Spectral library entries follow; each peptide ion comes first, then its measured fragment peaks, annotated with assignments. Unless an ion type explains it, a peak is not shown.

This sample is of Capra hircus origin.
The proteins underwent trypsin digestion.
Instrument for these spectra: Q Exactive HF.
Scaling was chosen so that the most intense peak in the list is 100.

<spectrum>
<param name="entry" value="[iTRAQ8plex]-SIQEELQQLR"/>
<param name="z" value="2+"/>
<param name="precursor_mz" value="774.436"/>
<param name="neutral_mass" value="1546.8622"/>
<moz>1156.633 1043.548 1026.525 1025.538 1004.557 915.489 891.469 786.446 762.425 657.404 633.383 544.322 527.297 505.325 500.239 487.315 477.328 416.263 399.237 392.240 387.151 370.208 364.246 288.203 271.177 258.108 242.150 240.099 175.119 158.092 101.071</moz>
<y>72 76 27 17 22 49 60 57 33 72 31 23 13 28 15 16 16 19 14 99 21 13 12 18 16 23 23 12 100 28 38</y>
<annotation>"y9" "y8" "y8-NH3" "y8-H2O" "b6" "y7" "b5" "y6" "b4" "y5" "b3" "y4" "y4-NH3" "b2" "internal-IQEE" "b2-H2O" "a2" "y3" "y3-NH3" "b1" "internal-QEE" "internal-LQQ" "a1" "y2" "y2-NH3" "internal-QE" "internal-IQ" "internal-QE-H2O" "y1" "y1-NH3" "Imm-Q"</annotation>
</spectrum>
Assignment confidence: 99%

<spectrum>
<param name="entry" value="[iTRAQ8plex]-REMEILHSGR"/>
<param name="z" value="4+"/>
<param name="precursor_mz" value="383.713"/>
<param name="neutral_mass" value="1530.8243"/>
<moz>963.521 935.523 850.436 833.411 822.440 721.394 704.361 590.347 573.326 569.317 482.264 456.232 439.204 438.221 425.722 361.200 319.173 302.147 301.162 295.680 282.119 261.091 251.151 233.095 232.141 231.158 228.619 225.098 219.614 215.114 197.103 175.119 158.093 112.087 110.071 104.053 102.055</moz>
<y>2 3 23 3 10 4 3 2 5 4 4 17 3 2 62 12 38 3 2 14 2 2 3 1 7 5 12 6 4 5 2 19 13 6 100 5 9</y>
<annotation>"b5" "a5" "b4" "b4-NH3" "a4" "b3" "b3-NH3" "b2" "b2-NH3" "y5" "b5++" "y4" "y4-NH3" "y4-H2O" "b4++" "b3++" "y3" "y3-NH3" "y3-H2O" "b2++" "internal-HSG" "internal-EM" "internal-LH" "internal-EM-CO" "y2" "b1++" "y4++" "internal-HS" "y4-H2O++" "y2-NH3" "internal-HS-CO" "y1" "y1-NH3" "Imm-R-NH3" "Imm-H" "Imm-M" "Imm-E"</annotation>
</spectrum>
Assignment confidence: 99%

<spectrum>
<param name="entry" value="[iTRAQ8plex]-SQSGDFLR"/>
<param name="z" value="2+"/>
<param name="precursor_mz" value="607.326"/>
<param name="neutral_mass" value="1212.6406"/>
<moz>822.416 805.388 779.381 694.347 520.302 435.272 418.245 407.156 392.243 288.203 271.177 261.161 260.088 233.164 216.098 175.119 158.093 112.087</moz>
<y>12 12 32 22 7 93 9 7 12 13 13 7 10 18 10 100 18 11</y>
<annotation>"y7" "y7-NH3" "b5" "y6" "b2" "y3" "y3-NH3" "internal-SGDF" "b1" "y2" "y2-NH3" "internal-FL" "internal-SGD" "internal-FL-CO" "internal-QS" "y1" "y1-NH3" "Imm-R-NH3"</annotation>
</spectrum>
Assignment confidence: 95%

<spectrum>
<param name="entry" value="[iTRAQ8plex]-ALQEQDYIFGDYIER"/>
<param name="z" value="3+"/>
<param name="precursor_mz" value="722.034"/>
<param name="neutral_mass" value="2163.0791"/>
<moz>1291.597 1290.597 1175.570 1152.581 1124.587 1012.513 989.517 972.490 899.427 874.490 752.358 746.430 718.437 695.333 617.389 589.394 580.310 489.330 483.187 461.337 417.243 400.218 376.246 348.252 336.119 320.124 304.163 287.135 279.098 258.108 251.103 244.093 242.150 240.098 205.097 175.119 158.093 136.076 102.055 101.071</moz>
<y>3 3 3 7 3 10 36 5 41 6 30 15 3 6 29 3 32 39 6 8 5 3 68 5 7 15 5 5 5 5 10 6 4 12 3 30 3 100 7 13</y>
<annotation>"y10 isotope" "y10" "y9" "b7" "a7" "y8" "b6" "b6-NH3" "y7" "b5" "y6" "b4" "a4" "y5" "b3" "a3" "y4" "b2" "internal-FGDY" "a2" "y3" "y3-NH3" "b1" "a1" "internal-GDY" "internal-FGD" "y2" "y2-NH3" "internal-DY" "internal-QE" "internal-DY-CO" "internal-QD" "internal-LQ" "internal-QE-H2O" "internal-FG" "y1" "y1-NH3" "Imm-Y" "Imm-E" "Imm-Q"</annotation>
</spectrum>
Assignment confidence: 99%